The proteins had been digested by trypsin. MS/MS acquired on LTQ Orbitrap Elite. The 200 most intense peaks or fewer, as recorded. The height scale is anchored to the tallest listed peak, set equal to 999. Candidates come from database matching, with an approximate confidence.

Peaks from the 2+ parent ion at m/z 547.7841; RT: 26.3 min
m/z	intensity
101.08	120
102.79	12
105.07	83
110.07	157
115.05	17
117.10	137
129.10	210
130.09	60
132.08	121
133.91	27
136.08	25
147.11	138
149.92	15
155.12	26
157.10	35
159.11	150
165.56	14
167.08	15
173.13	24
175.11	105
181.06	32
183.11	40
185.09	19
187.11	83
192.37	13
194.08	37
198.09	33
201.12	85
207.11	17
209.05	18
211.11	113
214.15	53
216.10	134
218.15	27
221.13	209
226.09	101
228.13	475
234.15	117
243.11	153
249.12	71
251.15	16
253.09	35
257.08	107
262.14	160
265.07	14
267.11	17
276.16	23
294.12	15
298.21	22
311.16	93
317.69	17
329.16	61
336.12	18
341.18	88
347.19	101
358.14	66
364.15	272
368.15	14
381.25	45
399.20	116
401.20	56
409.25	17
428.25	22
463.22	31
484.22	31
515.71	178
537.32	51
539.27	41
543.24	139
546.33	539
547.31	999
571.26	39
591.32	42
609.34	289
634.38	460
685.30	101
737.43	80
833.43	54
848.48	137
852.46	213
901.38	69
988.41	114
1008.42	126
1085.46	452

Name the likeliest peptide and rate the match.
NQDKPIHDK
P(correct): 99%

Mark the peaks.
110.07 [immonium H] | 130.09 [y1-NH3] | 147.11 [y1] | 243.11 [b2] | 262.14 [y2] | 358.14 [b3] | 399.20 [y3] | 539.27 [parent-NH3 2+] | 591.32 [y5-H2O] | 609.34 [y5] | 737.43 [y6] | 833.43 [b7] | 852.46 [y7]

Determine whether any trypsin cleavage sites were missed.
There are none.

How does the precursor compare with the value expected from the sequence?
The calculated value is m/z 547.7831, and the resulting error is +1.8 ppm.